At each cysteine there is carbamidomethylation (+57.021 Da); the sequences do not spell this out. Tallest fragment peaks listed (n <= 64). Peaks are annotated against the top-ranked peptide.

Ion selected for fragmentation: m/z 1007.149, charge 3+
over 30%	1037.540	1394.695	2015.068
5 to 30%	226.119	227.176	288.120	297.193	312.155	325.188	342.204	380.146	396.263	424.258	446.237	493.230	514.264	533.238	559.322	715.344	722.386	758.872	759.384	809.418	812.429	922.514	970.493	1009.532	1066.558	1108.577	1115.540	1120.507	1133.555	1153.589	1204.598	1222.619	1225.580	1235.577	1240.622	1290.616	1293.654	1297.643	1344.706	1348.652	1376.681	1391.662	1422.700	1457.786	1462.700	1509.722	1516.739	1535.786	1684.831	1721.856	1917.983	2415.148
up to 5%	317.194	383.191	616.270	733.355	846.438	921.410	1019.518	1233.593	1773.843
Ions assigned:
317.19,y3 +AAR
446.24,y4 +E
559.32,y5 +L
722.39,y6 +Y
809.42,y7 +S
1009.53,y9 +SL
1066.56,y10 +G
1153.59,y11 +S
1240.62,y12 +S
1297.64,y13 +G
1394.70,y14 +P
1509.72,y15 +D
1773.84,y17 +TY
1133.56,b11
1222.62,y12-H2O
1376.68,y14-H2O
312.16,b3-H2O
383.19,b4-H2O
1115.54,b11-H2O
288.12,int(SEA)
380.15,int(TYD)
493.23,int(LTYD)
533.24,int(PSYGQ)
Best match: ISEAPSYGQTVLTYDPGSSGSLSYLEAAR [90%]
Chemical formula: C132H203N33O48; Theoretical neutral mass: 3018.4458 Da; Matched intensity: 41%; Cleavages seen: 14 of 28; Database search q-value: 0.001; Protein match: Sporulation initiation inhibitor protein Soj (soj1, A0ABY3Z339); Residues: 216-244

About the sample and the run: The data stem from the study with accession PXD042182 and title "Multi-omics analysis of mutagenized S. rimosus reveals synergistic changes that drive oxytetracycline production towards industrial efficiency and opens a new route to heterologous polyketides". The sample under study is from Streptomyces rimosus subsp. rimosus. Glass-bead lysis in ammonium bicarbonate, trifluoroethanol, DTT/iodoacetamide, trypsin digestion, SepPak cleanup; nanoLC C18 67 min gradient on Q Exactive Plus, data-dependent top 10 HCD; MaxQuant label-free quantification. The proteins underwent trypsin digestion. Processing: isotope clusters collapsed and converted to charge 1; other peaks left as measured.